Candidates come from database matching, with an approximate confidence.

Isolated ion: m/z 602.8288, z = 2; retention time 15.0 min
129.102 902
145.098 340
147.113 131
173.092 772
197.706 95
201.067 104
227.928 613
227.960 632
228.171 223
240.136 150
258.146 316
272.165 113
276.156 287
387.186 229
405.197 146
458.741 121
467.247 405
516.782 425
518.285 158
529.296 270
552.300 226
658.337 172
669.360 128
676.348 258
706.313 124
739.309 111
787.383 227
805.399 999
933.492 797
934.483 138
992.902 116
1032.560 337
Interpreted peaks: 129.10 -> y1-H2O+, 145.10 -> a2+, 147.11 -> y1+, 173.09 -> b2+, 228.17 -> int VK, 258.15 -> y2-H2O+, 272.17 -> b3+, 276.16 -> y2+, 387.19 -> y3-H2O+, 405.20 -> y3+, 458.74 -> y8-NH3++, 467.25 -> y8++, 516.78 -> y9++, 518.29 -> y4+, 529.30 -> b5+, 552.30 -> y10++, 658.34 -> y6-H2O+, 669.36 -> b7-H2O+, 676.35 -> y6+, 787.38 -> y7-H2O+, 805.40 -> y7+, 933.49 -> y8+, 1032.56 -> y9+
Peptide matches:
- TAVKESAIEEK 99%
PTMs: none | Molecular formula: C51H89N13O20 | Bonds covered: 9 of 10 | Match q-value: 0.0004 | Species: Heterocephalus glaber | Order not fixed by the main ion series: S6-A7

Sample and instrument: Organisms in this study: Mus musculus and Heterocephalus glaber. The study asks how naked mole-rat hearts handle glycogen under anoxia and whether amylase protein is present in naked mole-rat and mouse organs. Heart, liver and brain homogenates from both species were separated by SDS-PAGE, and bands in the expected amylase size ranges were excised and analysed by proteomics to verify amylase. The sample: extract: in-gel tryptic digest. The digest was prepared with trypsin. Acquisition details: instrument Orbitrap Exploris 480, fragmentation HCD.